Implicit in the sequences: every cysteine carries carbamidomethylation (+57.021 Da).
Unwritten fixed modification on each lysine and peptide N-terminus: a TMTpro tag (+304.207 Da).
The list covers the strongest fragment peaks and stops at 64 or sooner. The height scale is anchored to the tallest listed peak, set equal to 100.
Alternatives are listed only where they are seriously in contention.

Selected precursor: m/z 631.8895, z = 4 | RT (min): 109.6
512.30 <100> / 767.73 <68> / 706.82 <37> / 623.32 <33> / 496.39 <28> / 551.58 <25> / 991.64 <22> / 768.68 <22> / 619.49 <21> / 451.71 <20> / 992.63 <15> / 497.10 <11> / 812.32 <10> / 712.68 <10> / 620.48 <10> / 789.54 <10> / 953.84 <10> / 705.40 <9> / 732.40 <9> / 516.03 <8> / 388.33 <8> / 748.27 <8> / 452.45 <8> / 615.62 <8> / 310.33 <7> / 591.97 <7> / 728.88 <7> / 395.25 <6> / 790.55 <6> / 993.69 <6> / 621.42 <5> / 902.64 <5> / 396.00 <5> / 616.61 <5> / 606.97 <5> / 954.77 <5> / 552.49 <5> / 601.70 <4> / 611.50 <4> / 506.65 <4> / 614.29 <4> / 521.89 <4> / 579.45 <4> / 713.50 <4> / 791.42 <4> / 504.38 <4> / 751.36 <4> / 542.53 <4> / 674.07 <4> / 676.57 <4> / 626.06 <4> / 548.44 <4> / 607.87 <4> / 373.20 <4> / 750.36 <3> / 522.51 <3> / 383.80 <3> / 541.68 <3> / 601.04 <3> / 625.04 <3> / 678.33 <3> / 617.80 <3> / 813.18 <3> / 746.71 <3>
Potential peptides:
1. SLGNILQAKPTSSPAK (prob. 0.99)
Elemental formula: C94[13C]21H197N23[15N]6O32; Monoisotopic mass: 2523.5206 Da; Intensity explained: 39%; Cleavages seen: 8 of 15; Species: Homo sapiens; Precursor neutral mass: 2523.529 Da; Residues whose order the peaks leave open: S1-N4, P10-S13, A15-K16
What each peak is:
522.51,y2
619.49,y3
991.64,y7
496.39,y7^2+
712.68,y8^2+
748.27,y9^2+
812.32,y10^2+
676.57,b4
789.54,b5
902.64,b6
516.03,b7^2+
551.58,b8^2+
767.73,b9^2+
953.84,b13^2+
504.38,y2-H2O
620.48,y3 isotope
790.55,b5 isotope
992.63,y7 isotope

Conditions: Sample: Homo sapiens. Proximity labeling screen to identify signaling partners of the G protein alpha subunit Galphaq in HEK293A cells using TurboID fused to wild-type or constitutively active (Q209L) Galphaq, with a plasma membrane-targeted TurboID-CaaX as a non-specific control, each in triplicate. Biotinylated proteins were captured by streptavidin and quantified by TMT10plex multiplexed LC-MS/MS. Enzyme used for proteolysis: trypsin. MS/MS on Orbitrap Fusion, fragmentation by CID. Low-resolution MS/MS; allow 0.5 m/z on fragment masses.